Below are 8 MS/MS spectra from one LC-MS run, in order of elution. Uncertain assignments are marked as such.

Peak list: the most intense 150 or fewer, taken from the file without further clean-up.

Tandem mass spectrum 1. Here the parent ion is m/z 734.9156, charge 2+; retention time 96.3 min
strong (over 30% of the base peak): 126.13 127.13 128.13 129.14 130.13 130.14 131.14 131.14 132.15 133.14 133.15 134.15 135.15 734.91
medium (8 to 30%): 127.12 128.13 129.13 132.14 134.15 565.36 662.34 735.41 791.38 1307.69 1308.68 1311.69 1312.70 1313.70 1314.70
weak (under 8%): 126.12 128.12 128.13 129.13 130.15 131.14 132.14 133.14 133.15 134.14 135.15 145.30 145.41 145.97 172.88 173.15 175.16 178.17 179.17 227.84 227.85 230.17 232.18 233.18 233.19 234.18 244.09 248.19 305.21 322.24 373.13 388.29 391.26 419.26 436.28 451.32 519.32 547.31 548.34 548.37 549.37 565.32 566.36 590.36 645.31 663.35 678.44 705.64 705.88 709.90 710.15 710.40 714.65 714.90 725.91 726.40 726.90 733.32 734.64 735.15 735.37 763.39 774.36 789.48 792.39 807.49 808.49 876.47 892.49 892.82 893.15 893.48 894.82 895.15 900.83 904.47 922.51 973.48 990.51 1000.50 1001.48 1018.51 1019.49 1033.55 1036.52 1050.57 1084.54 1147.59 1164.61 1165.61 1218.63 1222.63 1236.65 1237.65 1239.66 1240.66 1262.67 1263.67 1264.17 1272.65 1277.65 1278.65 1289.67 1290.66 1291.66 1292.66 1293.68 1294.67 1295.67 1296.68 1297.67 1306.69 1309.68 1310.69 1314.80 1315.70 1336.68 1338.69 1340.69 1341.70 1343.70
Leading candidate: [TMTpro]-NQDEINK[TMTpro]
How sure: very high, 99%
Modifications: a TMTpro tag on the N-terminus and a TMTpro tag on K7
Cleavages seen: 6 of 6
Residues whose order the peaks leave open: none
Ion assignments: reporter ion 126.12 | reporter ion 126.13 | reporter ion 127.12 | reporter ion 127.13 | reporter ion 128.12 | reporter ion 128.13 | reporter ion 128.13 | reporter ion 128.13 | reporter ion 129.13 | reporter ion 129.13 | reporter ion 129.14 | reporter ion 130.13 | reporter ion 130.14 | reporter ion 130.15 | reporter ion 131.14 | reporter ion 131.14 | reporter ion 131.14 | reporter ion 132.14 | reporter ion 132.14 | reporter ion 132.15 | reporter ion 133.14 | reporter ion 133.14 | reporter ion 133.15 | reporter ion 133.15 | reporter ion 134.14 | reporter ion 134.15 | reporter ion 134.15 | reporter ion 135.15 | reporter ion 135.15 | whole tag 305.21 | internal QDE 373.13 | a1 391.26 | b1 419.26 | y1 451.32 | a2 519.32 | b2 547.31 | y2-NH3 548.34 | y2 565.36 | y2 isotope 566.36 | b3-NH3 645.31 | b3 662.34 | b3 isotope 663.35 | y3 678.44 | precursor-H2O 2+ 725.91 | precursor-NH3 2+ 726.40 | precursor-NH3 2+ isotope 726.90 | precursor 2+ 734.91 | precursor 2+ isotope 735.41 | a4 763.39 | b4-NH3 774.36 | y4-H2O 789.48 | b4 791.38 | b4 isotope 792.39 | y4 807.49 | y4 isotope 808.49 | a5 876.47 | b5 904.47 | y5 922.51 | a6 990.51 | b6-H2O 1000.50 | b6-NH3 1001.48 | b6 1018.51 | y6-NH3 1033.55 | y6 1050.57

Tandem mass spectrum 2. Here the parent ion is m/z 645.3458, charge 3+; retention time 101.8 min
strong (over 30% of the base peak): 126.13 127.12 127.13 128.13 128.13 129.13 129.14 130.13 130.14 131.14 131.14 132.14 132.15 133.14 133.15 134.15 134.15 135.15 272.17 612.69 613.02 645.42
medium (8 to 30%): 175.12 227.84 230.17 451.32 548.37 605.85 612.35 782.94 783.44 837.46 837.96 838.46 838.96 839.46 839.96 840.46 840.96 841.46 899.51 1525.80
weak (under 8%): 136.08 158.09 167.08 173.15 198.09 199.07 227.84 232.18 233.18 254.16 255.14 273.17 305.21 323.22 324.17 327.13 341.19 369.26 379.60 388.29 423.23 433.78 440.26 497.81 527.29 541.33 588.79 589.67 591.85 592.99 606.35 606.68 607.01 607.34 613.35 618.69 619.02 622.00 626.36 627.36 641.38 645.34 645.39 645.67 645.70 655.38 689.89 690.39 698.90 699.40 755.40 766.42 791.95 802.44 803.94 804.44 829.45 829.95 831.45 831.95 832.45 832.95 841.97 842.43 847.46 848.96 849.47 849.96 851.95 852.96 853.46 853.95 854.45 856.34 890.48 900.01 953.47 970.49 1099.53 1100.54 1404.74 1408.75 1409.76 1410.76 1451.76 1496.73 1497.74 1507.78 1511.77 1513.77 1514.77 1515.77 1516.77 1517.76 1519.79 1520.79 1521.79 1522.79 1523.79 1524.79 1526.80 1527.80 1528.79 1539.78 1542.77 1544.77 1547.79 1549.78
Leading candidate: [TMTpro]-K[TMTpro]EQSEVSVS[Phospho]PR
How sure: very high, 99%
Modifications: a TMTpro tag on the N-terminus, a TMTpro tag on K1 and phosphorylation on S9
Cleavages seen: 9 of 10
Residues whose order the peaks leave open: V8-S9
Ion assignments: reporter ion 126.13 | reporter ion 127.12 | reporter ion 127.13 | reporter ion 128.13 | reporter ion 128.13 | reporter ion 129.13 | reporter ion 129.14 | reporter ion 130.13 | reporter ion 130.14 | reporter ion 131.14 | reporter ion 131.14 | reporter ion 132.14 | reporter ion 132.15 | reporter ion 133.14 | reporter ion 133.15 | reporter ion 134.15 | reporter ion 134.15 | reporter ion 135.15 | y1-NH3 158.09 | y1 175.12 | y2-H2O 254.16 | y2-NH3 255.14 | y2 272.17 | y2 isotope 273.17 | whole tag 305.21 | y3-H3PO4 341.19 | b1 2+ 369.26 | b2 2+ 433.78 | y4-H3PO4 440.26 | b3 2+ 497.81 | y5-H3PO4 527.29 | b4 2+ 541.33 | b5 2+ 605.85 | b5 2+ isotope 606.35 | precursor-H3PO4 3+ 612.69 | precursor-H3PO4 3+ isotope 613.02 | precursor-H3PO4 3+ 2nd isotope 613.35 | y6-H3PO4 626.36 | y6-H3PO4 isotope 627.36 | precursor 3+ 645.34 | precursor 3+ isotope 645.67 | b6 2+ 655.38 | b7-H2O 2+ 689.89 | b7-H2O 2+ isotope 690.39 | b7 2+ 698.90 | b7 2+ isotope 699.40 | y7-H3PO4 755.40 | b9-H3PO4 2+ 782.94 | b9-H3PO4 2+ isotope 783.44 | y8-H3PO4 842.43 | y9-H3PO4 970.49 | y10-H3PO4 1099.53 | y10-H3PO4 isotope 1100.54

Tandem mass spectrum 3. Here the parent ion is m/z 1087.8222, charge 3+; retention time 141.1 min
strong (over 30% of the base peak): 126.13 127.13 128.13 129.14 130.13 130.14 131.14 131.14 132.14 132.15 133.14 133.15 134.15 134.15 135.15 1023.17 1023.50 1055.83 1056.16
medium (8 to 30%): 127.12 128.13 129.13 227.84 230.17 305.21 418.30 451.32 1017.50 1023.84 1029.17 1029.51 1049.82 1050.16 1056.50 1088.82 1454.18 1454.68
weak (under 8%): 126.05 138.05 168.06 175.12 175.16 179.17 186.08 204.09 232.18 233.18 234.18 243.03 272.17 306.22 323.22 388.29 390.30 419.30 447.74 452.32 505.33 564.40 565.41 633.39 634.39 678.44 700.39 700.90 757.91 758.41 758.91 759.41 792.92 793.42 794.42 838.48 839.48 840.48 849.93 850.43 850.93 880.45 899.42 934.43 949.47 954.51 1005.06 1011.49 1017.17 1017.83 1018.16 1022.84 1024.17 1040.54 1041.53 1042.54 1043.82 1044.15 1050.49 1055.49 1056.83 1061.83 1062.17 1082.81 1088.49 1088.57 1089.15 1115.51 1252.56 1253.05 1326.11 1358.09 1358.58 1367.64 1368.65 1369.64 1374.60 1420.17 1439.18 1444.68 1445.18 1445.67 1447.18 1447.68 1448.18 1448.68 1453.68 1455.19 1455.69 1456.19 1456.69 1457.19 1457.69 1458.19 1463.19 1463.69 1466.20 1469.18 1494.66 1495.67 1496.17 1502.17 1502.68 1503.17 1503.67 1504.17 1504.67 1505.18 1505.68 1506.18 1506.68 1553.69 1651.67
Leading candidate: [TMTpro]-LSQC[Carbamidomethyl]SSK[TMTpro]DS[Phospho]DS[Phospho]EESDC[Carbamidomethyl]NIK[TMTpro]
How sure: very high, 99%
Modifications: a TMTpro tag on the N-terminus, carbamidomethylation on C4, a TMTpro tag on K7, phosphorylation on S9, phosphorylation on S11, carbamidomethylation on C16 and a TMTpro tag on K19
Cleavages seen: 12 of 18
Residues whose order the peaks leave open: S6-K7, S9-E13, S14-D15
Ion assignments: reporter ion 126.13 | reporter ion 127.12 | reporter ion 127.13 | reporter ion 128.13 | reporter ion 128.13 | reporter ion 129.13 | reporter ion 129.14 | reporter ion 130.13 | reporter ion 130.14 | reporter ion 131.14 | reporter ion 131.14 | reporter ion 132.14 | reporter ion 132.15 | reporter ion 133.14 | reporter ion 133.15 | reporter ion 134.15 | reporter ion 134.15 | reporter ion 135.15 | whole tag 305.21 | whole tag isotope 306.22 | a1 390.30 | b1 418.30 | b1 isotope 419.30 | y1 451.32 | y1 isotope 452.32 | b2 505.33 | y2 564.40 | y2 isotope 565.41 | b3 633.39 | b3 isotope 634.39 | y3 678.44 | b7 2+ 700.39 | b7 2+ isotope 700.90 | b8 2+ 757.91 | b8 2+ isotope 758.41 | b8 2+ 2nd isotope 758.91 | b8 2+ 3rd isotope 759.41 | b4 793.42 | b4 isotope 794.42 | y4 838.48 | y4 isotope 839.48 | y4 2nd isotope 840.48 | b10-H3PO4 2+ 849.93 | b10-H3PO4 2+ isotope 850.43 | b10-H3PO4 2+ 2nd isotope 850.93 | b5 880.45 | b6-H2O 949.47 | y6 1040.54 | y6 isotope 1041.53 | y6 2nd isotope 1042.54 | y9-H3PO4 1367.64 | y9-H3PO4 isotope 1368.65 | y9-H3PO4 2nd isotope 1369.64

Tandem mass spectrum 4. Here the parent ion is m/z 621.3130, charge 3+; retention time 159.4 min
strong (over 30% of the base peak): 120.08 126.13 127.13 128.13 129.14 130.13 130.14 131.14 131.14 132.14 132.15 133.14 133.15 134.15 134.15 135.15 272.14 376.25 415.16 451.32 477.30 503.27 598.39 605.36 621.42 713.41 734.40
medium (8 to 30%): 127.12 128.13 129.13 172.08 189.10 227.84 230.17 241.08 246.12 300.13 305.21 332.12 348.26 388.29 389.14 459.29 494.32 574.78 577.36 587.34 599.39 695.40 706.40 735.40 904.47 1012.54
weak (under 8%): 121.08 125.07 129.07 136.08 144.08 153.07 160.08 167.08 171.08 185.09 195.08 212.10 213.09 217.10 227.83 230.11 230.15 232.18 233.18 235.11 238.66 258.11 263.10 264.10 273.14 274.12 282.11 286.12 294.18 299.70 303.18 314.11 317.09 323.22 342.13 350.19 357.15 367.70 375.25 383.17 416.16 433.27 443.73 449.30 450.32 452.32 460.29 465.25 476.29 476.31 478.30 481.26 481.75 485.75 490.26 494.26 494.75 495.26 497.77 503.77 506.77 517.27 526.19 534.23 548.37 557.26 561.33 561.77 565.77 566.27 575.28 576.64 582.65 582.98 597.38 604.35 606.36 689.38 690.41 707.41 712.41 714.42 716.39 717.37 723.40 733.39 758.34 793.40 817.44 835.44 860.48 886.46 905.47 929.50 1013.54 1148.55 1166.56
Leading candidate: [TMTpro]-ATQETS[Phospho]FDFK[TMTpro]
How sure: very high, 99%
Modifications: a TMTpro tag on the N-terminus, phosphorylation on S6 and a TMTpro tag on K10
Cleavages seen: 9 of 9
Residues whose order the peaks leave open: none
Ion assignments: Imm-F 120.08 | Imm-F isotope 121.08 | reporter ion 126.13 | reporter ion 127.12 | reporter ion 127.13 | reporter ion 128.13 | reporter ion 128.13 | reporter ion 129.13 | reporter ion 129.14 | reporter ion 130.13 | reporter ion 130.14 | reporter ion 131.14 | reporter ion 131.14 | reporter ion 132.14 | reporter ion 132.15 | reporter ion 133.14 | reporter ion 133.15 | reporter ion 134.15 | reporter ion 134.15 | reporter ion 135.15 | internal TQ-H2O 212.10 | internal TQ 230.11 | internal FD-CO 235.11 | internal QE 258.11 | internal FD 263.10 | y2 2+ 299.70 | whole tag 305.21 | a1 348.26 | b1 376.25 | a2 449.30 | y1 451.32 | y1 isotope 452.32 | b2-H2O 459.29 | b2-H2O isotope 460.29 | y5-H3PO4 2+ 465.25 | b2 477.30 | b2 isotope 478.30 | a3 577.36 | b3-H2O 587.34 | y2 598.39 | y2 isotope 599.39 | b3 605.36 | b3 isotope 606.36 | y3-H2O 695.40 | a4 706.40 | a4 isotope 707.41 | y3 713.41 | y3 isotope 714.42 | b4-H2O 716.39 | b4-NH3 717.37 | b4 734.40 | b4 isotope 735.40 | b5-H2O 817.44 | b5 835.44 | y4 860.48 | b6-H3PO4 904.47 | b6-H3PO4 isotope 905.47 | y5-H3PO4 929.50 | b8-H3PO4 1166.56

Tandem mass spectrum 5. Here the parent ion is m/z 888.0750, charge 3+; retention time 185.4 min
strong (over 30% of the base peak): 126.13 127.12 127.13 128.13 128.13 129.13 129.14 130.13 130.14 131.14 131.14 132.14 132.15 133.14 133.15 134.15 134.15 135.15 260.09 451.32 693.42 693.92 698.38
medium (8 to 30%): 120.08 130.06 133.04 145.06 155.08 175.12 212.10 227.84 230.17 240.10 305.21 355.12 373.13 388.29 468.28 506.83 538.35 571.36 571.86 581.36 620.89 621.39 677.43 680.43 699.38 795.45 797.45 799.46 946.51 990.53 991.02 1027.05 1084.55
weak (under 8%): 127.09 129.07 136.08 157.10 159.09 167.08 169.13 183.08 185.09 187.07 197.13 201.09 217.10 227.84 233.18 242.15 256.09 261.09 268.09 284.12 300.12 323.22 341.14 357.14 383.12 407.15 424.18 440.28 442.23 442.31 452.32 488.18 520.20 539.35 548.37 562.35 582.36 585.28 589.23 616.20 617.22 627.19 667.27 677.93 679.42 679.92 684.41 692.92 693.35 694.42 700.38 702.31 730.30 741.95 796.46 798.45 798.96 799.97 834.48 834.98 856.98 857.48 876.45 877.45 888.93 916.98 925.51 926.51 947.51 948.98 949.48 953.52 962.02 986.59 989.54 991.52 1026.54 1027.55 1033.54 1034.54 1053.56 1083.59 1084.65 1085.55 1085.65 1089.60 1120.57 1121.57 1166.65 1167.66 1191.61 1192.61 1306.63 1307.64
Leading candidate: [Acetyl]-ASGDFC[Carbamidomethyl]SPGEGM[Oxidation]EILQQVC[Carbamidomethyl]SK[TMTpro]
How sure: very high, 98%
Modifications: acetylation on the N-terminus, carbamidomethylation on C6, oxidation on M12, carbamidomethylation on C19 and a TMTpro tag on K21
Cleavages seen: 10 of 20
Residues whose order the peaks leave open: A1-S2, G3-D4, C6-I14
Ion assignments: Imm-F 120.08 | reporter ion 126.13 | reporter ion 127.12 | reporter ion 127.13 | reporter ion 128.13 | reporter ion 128.13 | reporter ion 129.13 | reporter ion 129.14 | reporter ion 130.13 | reporter ion 130.14 | reporter ion 131.14 | reporter ion 131.14 | reporter ion 132.14 | reporter ion 132.15 | Imm-C(cam) 133.04 | reporter ion 133.14 | reporter ion 133.15 | reporter ion 134.15 | reporter ion 134.15 | reporter ion 135.15 | b2-H2O 183.08 | b2 201.09 | b3-H2O 240.10 | internal SGD 260.09 | internal SGD isotope 261.09 | internal PGE 284.12 | whole tag 305.21 | internal PGEG 341.14 | b4-H2O 355.12 | b4 373.13 | internal SGDF 407.15 | y1 451.32 | y1 isotope 452.32 | internal PGEGM[Oxidation] 488.18 | b5 520.20 | y2 538.35 | y2 isotope 539.35 | internal PGEGM[Oxidation]E 617.22 | y3 698.38 | y3 isotope 699.38 | y3 2nd isotope 700.38 | y4 797.45 | y4 isotope 798.45 | y5 925.51 | y5 isotope 926.51 | y6 1053.56 | y7 1166.65 | y7 isotope 1167.66

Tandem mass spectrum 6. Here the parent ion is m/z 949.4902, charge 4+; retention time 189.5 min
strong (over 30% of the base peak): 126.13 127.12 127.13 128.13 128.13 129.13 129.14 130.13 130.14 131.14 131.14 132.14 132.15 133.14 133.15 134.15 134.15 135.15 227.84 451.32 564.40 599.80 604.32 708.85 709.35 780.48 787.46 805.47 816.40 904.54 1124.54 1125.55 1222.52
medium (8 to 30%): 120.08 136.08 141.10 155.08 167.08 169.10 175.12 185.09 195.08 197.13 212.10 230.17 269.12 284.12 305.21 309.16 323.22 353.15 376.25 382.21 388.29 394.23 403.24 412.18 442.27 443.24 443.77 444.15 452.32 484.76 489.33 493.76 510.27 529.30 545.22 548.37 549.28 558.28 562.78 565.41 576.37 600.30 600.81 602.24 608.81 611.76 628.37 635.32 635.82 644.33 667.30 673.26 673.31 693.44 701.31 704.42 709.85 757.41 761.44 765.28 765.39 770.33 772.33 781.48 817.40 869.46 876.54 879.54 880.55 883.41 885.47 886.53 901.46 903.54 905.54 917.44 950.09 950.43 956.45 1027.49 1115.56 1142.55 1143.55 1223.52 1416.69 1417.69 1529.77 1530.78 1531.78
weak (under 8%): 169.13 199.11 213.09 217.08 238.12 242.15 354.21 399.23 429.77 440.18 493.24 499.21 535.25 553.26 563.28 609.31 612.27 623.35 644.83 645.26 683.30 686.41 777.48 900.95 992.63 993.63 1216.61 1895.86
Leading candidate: [TMTpro]-HSVEQTETAELPASDS[Phospho]INPGNLQLVSELK[TMTpro]
How sure: low, 50%
Not ruled out: [TMTpro]-HSVEQTETAELPAS[Phospho]DSINPGNLQLVSELK[TMTpro], low, 50%
The peaks do not settle the modification site.
Ion assignments under the best match: reporter ion 126.13 | reporter ion 127.12 | reporter ion 127.13 | reporter ion 128.13 | reporter ion 128.13 | reporter ion 129.13 | reporter ion 129.14 | reporter ion 130.13 | reporter ion 130.14 | reporter ion 131.14 | reporter ion 131.14 | reporter ion 132.14 | reporter ion 132.15 | reporter ion 133.14 | reporter ion 133.15 | reporter ion 134.15 | reporter ion 134.15 | reporter ion 135.15 | internal NPG 269.12 | whole tag 305.21 | internal INPG 382.21 | b1 442.27 | b5 2+ 443.24 | y1 451.32 | y1 isotope 452.32 | b6-H2O 2+ 484.76 | b6 2+ 493.76 | internal PGNLQ 510.27 | b2 529.30 | b7-H2O 2+ 549.28 | b7 2+ 558.28 | y2 564.40 | y2 isotope 565.41 | b8-H2O 2+ 599.80 | b8-H2O 2+ isotope 600.30 | b8-H2O 2+ 2nd isotope 600.81 | b8 2+ 608.81 | b8 2+ isotope 609.31 | internal PGNLQL 623.35 | b3 628.37 | b9-H2O 2+ 635.32 | b9-H2O 2+ isotope 635.82 | b9 2+ 644.33 | b9 2+ isotope 644.83 | y3 693.44 | b10 2+ 708.85 | b10 2+ isotope 709.35 | b10 2+ 2nd isotope 709.85 | b4 757.41 | b11 2+ 765.39 | y4 780.48 | y4 isotope 781.48 | y5 879.54 | y5 isotope 880.55 | b5 885.47 | y6 992.63 | y6 isotope 993.63 | b7 1115.56 | b8 1216.61 | b10 1416.69 | b10 isotope 1417.69 | b11 1529.77 | b11 isotope 1530.78 | b11 2nd isotope 1531.78

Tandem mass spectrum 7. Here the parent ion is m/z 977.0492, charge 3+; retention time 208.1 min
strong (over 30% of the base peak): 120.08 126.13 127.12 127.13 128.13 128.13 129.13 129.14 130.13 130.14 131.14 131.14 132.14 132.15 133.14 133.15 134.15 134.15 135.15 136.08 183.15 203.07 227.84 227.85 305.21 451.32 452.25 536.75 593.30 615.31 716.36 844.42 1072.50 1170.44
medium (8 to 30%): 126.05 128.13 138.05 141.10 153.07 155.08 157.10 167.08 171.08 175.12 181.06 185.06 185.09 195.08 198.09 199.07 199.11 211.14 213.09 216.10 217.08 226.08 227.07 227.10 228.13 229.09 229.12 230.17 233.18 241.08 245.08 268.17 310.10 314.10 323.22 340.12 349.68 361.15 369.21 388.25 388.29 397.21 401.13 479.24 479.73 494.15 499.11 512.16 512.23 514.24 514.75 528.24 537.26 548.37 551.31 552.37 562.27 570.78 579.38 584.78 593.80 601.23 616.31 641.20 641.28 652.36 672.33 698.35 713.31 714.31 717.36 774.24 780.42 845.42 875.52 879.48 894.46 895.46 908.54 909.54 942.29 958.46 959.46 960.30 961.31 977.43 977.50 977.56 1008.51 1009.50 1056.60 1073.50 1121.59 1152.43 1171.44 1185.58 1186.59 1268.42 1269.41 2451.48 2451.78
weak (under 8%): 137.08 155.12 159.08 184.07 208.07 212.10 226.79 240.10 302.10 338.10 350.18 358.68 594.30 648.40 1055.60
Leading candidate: [TMTpro]-M[Oxidation]YTQNNIQSYPIGEDEES[Phospho]ES[Phospho]D
How sure: high, 85%
Not ruled out: [TMTpro]-M[Oxidation]YTQNNIQS[Phospho]YPIGEDEESES[Phospho]D, very low, 10%
The peaks do not settle the modification site.
Modifications: a TMTpro tag on the N-terminus, oxidation on M1, phosphorylation on S18 and phosphorylation on S20
Cleavages seen: 7 of 20
Residues whose order the peaks leave open: Q8-D21
Ion assignments under the best match: reporter ion 126.13 | reporter ion 127.12 | reporter ion 127.13 | reporter ion 128.13 | reporter ion 128.13 | reporter ion 128.13 | reporter ion 129.13 | reporter ion 129.14 | reporter ion 130.13 | reporter ion 130.14 | reporter ion 131.14 | reporter ion 131.14 | reporter ion 132.14 | reporter ion 132.15 | reporter ion 133.14 | reporter ion 133.15 | reporter ion 134.15 | reporter ion 134.15 | reporter ion 135.15 | Imm-Y 136.08 | Imm-Y isotope 137.08 | y2-H3PO4 203.07 | internal PIG 268.17 | internal GED 302.10 | whole tag 305.21 | internal PIGE 397.21 | b1 452.25 | y4-H3PO4 499.11 | internal PIGED 512.23 | b2-CH4SO 551.31 | b2 615.31 | b2 isotope 616.31 | internal PIGEDE 641.28 | b3-CH4SO 652.36 | b3-H2O 698.35 | b3 716.36 | b3 isotope 717.36 | b4-CH4SO 780.42 | b4 844.42 | b4 isotope 845.42 | b5-CH4SO 894.46 | b5 958.46 | b5 isotope 959.46 | b6-CH4SO 1008.51 | b6-CH4SO isotope 1009.50 | b6 1072.50 | b6 isotope 1073.50 | b7-CH4SO 1121.59 | b7 1185.58 | b7 isotope 1186.59 | y11-H3PO4 1268.42 | y11-H3PO4 isotope 1269.41

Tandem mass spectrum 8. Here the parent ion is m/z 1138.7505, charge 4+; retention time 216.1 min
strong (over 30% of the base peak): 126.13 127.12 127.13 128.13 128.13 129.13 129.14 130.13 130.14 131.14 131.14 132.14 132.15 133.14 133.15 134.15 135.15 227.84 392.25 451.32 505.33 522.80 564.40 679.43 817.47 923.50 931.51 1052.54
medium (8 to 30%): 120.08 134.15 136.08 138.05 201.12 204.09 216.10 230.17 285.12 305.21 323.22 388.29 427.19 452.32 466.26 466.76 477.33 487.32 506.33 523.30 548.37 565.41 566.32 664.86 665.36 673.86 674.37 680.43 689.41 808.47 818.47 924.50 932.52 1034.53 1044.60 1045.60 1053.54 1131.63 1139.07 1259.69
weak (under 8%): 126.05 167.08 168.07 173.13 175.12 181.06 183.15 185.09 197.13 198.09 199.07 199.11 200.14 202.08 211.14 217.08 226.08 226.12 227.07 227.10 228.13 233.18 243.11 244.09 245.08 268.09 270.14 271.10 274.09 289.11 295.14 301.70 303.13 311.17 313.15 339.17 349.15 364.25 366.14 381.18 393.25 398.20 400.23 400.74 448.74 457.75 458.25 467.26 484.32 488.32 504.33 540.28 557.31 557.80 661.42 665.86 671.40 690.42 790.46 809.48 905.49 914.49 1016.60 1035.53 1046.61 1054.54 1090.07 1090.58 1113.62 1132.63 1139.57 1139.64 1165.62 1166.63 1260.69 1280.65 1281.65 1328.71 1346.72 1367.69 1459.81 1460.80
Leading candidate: [TMTpro]-SLPSQNLSQSLS[Phospho]NS[Phospho]FNSSYM[Oxidation]SSDNESDIEDEDLK[TMTpro]
How sure: very low, 10%
Not ruled out: [TMTpro]-SLPSQNLSQSLS[Phospho]NSFNS[Phospho]SYM[Oxidation]SSDNESDIEDEDLK[TMTpro], very low, 5%; [TMTpro]-SLPSQNLSQSLS[Phospho]NSFNSS[Phospho]YM[Oxidation]SSDNESDIEDEDLK[TMTpro], very low, 5%; [TMTpro]-SLPSQNLSQSLSNS[Phospho]FNS[Phospho]SYM[Oxidation]SSDNESDIEDEDLK[TMTpro], very low, 5%
The peaks do not settle the modification site.
Ion assignments under the best match: Imm-F 120.08 | reporter ion 126.13 | reporter ion 127.12 | reporter ion 127.13 | reporter ion 128.13 | reporter ion 128.13 | reporter ion 129.13 | reporter ion 129.14 | reporter ion 130.13 | reporter ion 130.14 | reporter ion 131.14 | reporter ion 131.14 | reporter ion 132.14 | reporter ion 132.15 | reporter ion 133.14 | reporter ion 133.15 | reporter ion 134.15 | reporter ion 134.15 | reporter ion 135.15 | Imm-Y 136.08 | internal PS-H2O 167.08 | internal LS-CO 173.13 | internal LP-CO 183.15 | internal PS 185.09 | internal SQ-H2O 198.09 | internal ES-H2O 199.07 | internal NL-CO 200.14 | internal LS 201.12 | internal NS 202.08 | internal LP 211.14 | internal SQ 216.10 | internal ES 217.08 | internal NE-H2O 226.08 | internal ED-H2O 227.07 | internal NL 228.13 | internal QN 243.11 | internal NE 244.09 | internal ED 245.08 | internal NSS-H2O 271.10 | internal SQS-H2O 285.12 | internal NSS 289.11 | internal PSQ-H2O 295.14 | internal SQS 303.13 | whole tag 305.21 | internal PSQ 313.15 | internal FNS 349.15 | a1 364.25 | b1 392.25 | b1 isotope 393.25 | internal PSQN 427.19 | y1 451.32 | y1 isotope 452.32 | a2 477.33 | b2-H2O 487.32 | b2-H2O isotope 488.32 | b2 505.33 | b2 isotope 506.33 | internal PSQNL 540.28 | y2 564.40 | y2 isotope 565.41 | y3-H2O 661.42 | b4-H2O 671.40 | y3 679.43 | y3 isotope 680.43 | b4 689.41 | b4 isotope 690.42 | y4-H2O 790.46 | y4 808.47 | y4 isotope 809.48 | b5 817.47 | b5 isotope 818.47 | y5-H2O 905.49 | b6-NH3 914.49 | y5 923.50 | y5 isotope 924.50 | b6 931.51 | b6 isotope 932.52 | a7 1016.60 | y6-H2O 1034.53 | y6-H2O isotope 1035.53 | b7 1044.60 | b7 isotope 1045.60 | b7 2nd isotope 1046.61 | y6 1052.54 | y6 isotope 1053.54 | y6 2nd isotope 1054.54 | b8-H2O 1113.62 | b8 1131.63 | b8 isotope 1132.63 | y7 1165.62 | y7 isotope 1166.63 | b9 1259.69 | b9 isotope 1260.69 | y8 1280.65 | y8 isotope 1281.65 | b10-H2O 1328.71 | b10 1346.72 | y9 1367.69 | b11 1459.81 | b11 isotope 1460.80

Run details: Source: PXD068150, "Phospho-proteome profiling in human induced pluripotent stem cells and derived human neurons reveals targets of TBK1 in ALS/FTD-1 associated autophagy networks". The sample derives from Homo sapiens. Experimental condition: method: TMTpro 18-plex, Orbitrap HCD MS2. Proteins were subjected to digestion with trypsin. Fragment ions were generated by HCD.